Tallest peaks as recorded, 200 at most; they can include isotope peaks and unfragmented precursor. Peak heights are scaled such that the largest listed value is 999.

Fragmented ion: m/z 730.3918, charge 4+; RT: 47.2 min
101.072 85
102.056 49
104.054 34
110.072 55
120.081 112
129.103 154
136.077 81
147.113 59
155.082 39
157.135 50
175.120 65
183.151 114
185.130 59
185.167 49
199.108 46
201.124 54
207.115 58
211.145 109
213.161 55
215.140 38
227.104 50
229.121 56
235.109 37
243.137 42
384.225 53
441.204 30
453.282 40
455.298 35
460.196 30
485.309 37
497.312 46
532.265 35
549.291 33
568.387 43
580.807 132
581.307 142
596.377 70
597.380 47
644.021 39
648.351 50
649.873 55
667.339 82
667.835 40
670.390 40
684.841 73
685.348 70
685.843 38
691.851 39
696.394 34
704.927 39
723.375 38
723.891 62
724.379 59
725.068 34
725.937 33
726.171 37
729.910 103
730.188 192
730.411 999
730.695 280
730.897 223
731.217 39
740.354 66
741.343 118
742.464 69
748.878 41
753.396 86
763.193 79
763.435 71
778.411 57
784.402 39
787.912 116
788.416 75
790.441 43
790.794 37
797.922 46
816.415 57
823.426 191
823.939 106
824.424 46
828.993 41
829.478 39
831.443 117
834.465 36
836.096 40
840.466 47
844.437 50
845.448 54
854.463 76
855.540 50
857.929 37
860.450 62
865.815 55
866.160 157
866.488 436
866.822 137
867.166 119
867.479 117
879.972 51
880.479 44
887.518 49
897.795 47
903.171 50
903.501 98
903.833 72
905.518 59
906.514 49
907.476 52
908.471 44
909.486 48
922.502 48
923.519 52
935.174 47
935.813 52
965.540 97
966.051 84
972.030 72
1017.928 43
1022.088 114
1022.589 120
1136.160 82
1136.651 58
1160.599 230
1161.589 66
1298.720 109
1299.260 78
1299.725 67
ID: HNQVFDPPRELIQAIPGVEFVELDR (confidence 90%)
Formula: C132H204N36O39
Monoisotopic mass: 2917.5086 Da
Precursor error: +10.1 ppm
Share of listed intensity explained: 17%
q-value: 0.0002
Taxon: Acididesulfobacillus acetoxydans
Neutral mass: 2917.538 Da
Assigned peaks: 175.120 is y1 | 778.411 is y6 | 1160.599 is y10 | 580.807 is y10 2+ | 741.343 is b6 | 667.339 is b11 2+ | 723.891 is b12 2+ | 787.912 is b13 2+ | 823.426 is b14 2+ | 549.291 is b14 3+ | 879.972 is b15 2+ | 101.072 is immonium Q | 102.056 is immonium E | 110.072 is immonium H | 120.081 is immonium F | 581.307 is y10 2+ M+1 | 667.835 is b11 2+ M+1 | 788.416 is b13 2+ M+1 | 880.479 is b15 2+ M+1

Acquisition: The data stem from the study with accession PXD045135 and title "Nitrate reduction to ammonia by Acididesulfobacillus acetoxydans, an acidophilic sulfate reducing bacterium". This sample is of Acididesulfobacillus acetoxydans origin. Recorded for this sample: strain: DSM 29876; material: cells; medium: anoxic basal medium with glycerol and yeast extract; time: mid-exponential phase; treatment: sulfate as electron acceptor (20 mM sulfate). Peptides were produced with trypsin as the protease. Instrument: Orbitrap Exploris 480; fragmentation: HCD.